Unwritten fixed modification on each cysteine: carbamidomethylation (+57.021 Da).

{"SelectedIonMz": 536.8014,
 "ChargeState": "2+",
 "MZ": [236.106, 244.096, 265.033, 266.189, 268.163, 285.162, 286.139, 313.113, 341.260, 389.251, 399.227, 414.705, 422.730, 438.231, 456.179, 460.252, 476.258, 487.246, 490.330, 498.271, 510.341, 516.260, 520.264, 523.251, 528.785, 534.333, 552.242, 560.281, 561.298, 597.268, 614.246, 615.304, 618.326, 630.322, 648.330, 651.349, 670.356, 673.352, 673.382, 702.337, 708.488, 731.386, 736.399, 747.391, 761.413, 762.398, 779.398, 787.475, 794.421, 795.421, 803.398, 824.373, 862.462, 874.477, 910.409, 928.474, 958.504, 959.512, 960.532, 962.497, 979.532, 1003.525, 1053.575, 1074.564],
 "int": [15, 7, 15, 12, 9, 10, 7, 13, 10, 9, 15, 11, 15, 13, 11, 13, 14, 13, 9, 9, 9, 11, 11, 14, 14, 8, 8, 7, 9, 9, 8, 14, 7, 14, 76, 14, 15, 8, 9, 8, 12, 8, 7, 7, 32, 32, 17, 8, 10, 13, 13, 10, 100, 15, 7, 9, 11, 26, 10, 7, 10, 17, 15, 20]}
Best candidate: LPTLSTDGLR
P(correct): 99%
Molecular formula: C46H81N13O16; Mass error: -3.9 ppm; Backbone bonds with an ion: 6 of 9; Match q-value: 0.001; Protein: Indoleamine 2,3-dioxygenase 1 (Ido1, P28776); Protein positions: 66-75; Order not shown by the fragments: D7-R10
Assigned peaks:
862.462 y8
648.330 y6
761.413 y7
959.512 y9
399.227 internal PTLS
422.730 y8-H2O 2+
630.322 y6-H2O
460.252 y4
561.298 y5
286.139 internal DGL

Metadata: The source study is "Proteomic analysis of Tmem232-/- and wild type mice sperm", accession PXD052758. Sample origin: Mus musculus. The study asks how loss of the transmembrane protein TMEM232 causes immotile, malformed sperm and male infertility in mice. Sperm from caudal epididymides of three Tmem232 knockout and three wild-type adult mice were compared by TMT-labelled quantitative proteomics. The sample: material: sperm from caudal epididymis; time: 8 weeks old; multiplexed genotypes: Tmem232 knockout and wild type. Proteolytic enzyme: trypsin. Instrument used: timsTOF Pro. Note that fragments of known charge are reported as if singly charged.